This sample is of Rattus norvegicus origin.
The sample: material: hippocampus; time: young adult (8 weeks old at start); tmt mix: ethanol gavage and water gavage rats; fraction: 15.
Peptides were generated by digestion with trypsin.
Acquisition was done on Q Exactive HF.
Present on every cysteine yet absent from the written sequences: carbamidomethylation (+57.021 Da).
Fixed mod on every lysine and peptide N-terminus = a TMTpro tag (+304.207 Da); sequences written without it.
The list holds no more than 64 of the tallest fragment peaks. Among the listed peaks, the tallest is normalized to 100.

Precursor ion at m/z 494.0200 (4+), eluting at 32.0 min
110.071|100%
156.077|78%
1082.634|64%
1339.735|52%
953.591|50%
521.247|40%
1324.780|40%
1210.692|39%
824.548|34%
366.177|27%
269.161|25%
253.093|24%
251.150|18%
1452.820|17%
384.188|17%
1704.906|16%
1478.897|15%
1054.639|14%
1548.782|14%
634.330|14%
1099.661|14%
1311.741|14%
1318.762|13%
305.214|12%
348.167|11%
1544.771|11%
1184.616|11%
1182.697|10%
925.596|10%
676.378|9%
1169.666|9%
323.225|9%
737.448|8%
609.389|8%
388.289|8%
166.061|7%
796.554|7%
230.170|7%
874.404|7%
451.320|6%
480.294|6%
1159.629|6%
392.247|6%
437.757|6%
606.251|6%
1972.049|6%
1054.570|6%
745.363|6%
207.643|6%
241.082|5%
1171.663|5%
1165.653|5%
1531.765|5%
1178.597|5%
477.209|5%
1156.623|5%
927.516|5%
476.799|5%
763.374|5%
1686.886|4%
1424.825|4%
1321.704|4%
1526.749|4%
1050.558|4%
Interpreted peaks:
y(1) +H	156.077
y(2) +I	269.161
y(3) +D	384.188
y(4) +H	521.247
y(5) +L	634.330
y(6) +E	763.374
b(1) +S	392.247
b(2) +K	824.548
b(3) +E	953.591
b(4) +E	1082.634
b(5) +Q	1210.692
b(6) +E	1339.735
b(7) +L	1452.820
b(9) +HD	1704.906
y(2)-H2O	251.150
y(3)-H2O	366.177
y(6)-H2O	745.363
y(7)-NH3	874.404
b(9)-H2O	1686.886
a(2)	796.554
a(3)	925.596
a(4)	1054.639
a(5)	1182.697
a(6)	1311.741
a(7)	1424.825
int HD	253.093
H immonium	110.071
tag ion	305.214
Top candidate: SKEEQELHDIH
Confidence: very strong
Mass error: -0.1 ppm; Share of listed intensity explained: 70%; Bond coverage: 10 of 10; Protein match: Neuronal membrane glycoprotein M6-a (Gpm6a, Q812E9); Protein's organism: Rattus norvegicus; Observed mass: 1972.051 Da; Peptide ends: one end was not made by the enzyme; Order not fixed by the main ion series: none